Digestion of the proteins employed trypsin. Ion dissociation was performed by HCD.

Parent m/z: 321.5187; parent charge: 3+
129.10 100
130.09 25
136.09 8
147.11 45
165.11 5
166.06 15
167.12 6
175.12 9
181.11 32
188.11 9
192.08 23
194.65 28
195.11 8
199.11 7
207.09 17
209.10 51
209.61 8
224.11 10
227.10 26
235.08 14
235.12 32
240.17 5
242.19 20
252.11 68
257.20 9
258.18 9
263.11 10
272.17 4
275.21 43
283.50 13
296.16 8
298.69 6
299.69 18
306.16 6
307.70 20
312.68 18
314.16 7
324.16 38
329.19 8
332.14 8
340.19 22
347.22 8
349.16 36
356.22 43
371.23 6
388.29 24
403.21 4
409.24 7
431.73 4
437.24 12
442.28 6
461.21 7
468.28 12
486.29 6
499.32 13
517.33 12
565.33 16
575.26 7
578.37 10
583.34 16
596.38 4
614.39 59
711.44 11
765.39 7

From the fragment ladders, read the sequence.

The precursor is at m/z 321.5187, its charge is 3+, and its neutral mass is 961.534 Da.

Start at 19.018 (water plus a proton) and follow the y series from the C-terminus:
y1 147.11: +128.09 = K
y2 275.21: +128.10 = K
y3 388.29: +113.08 = L/I
y4 517.33: +129.04 = E
y5 614.39: +97.06 = P
y6 711.44: +97.05 = P
Subtract the last y ion from the whole peptide (MH+): 251.10 = a gap, perhaps H + N

With a proton (1.007) as the starting point, the b ladder from the N-terminus reads:
b2 252.11: +251.10 = a gap, perhaps H + N
b3 349.16: +97.05 = P
b5 575.26: +226.10 = a gap, perhaps E + P
Beyond the last b ion, up to the whole peptide (MH+, less water): 369.27 = an open gap

That gives [251.10]PPELKK; these steps do not settle the rest. L = Leu or Ile.

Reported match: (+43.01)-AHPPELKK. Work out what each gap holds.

251.10 = (+43.01)-AH (calculated 251.102)
The whole peptide comes to 961.535 Da, against 961.534 measured.

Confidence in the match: very high, 99%
Labelled peaks:
- 129.10: y1-18
- 130.09: y1-17
- 147.11: y1
- 167.12: int PP-28
- 194.65: y3^2
- 195.11: int PP
- 199.11: int PE-28
- 224.11: a2
- 227.10: int PE
- 235.12: int HP
- 242.19: int LK
- 252.11: b2
- 257.20: y2-18
- 258.18: y2-17
- 275.21: y2
- 283.50: y7^3
- 298.69: y5-18^2
- 307.70: y5^2
- 324.16: int PPE
- 340.19: int PEL
- 347.22: y6-18^2
- 349.16: b3
- 356.22: y6^2
- 371.23: int ELK
- 388.29: y3
- 437.24: int PPEL
- 461.21: int HPPE
- 468.28: int PELK
- 499.32: y4-18
- 517.33: y4
- 565.33: int PPELK
- 575.26: b5
- 596.38: y5-18
- 614.39: y5
- 711.44: y6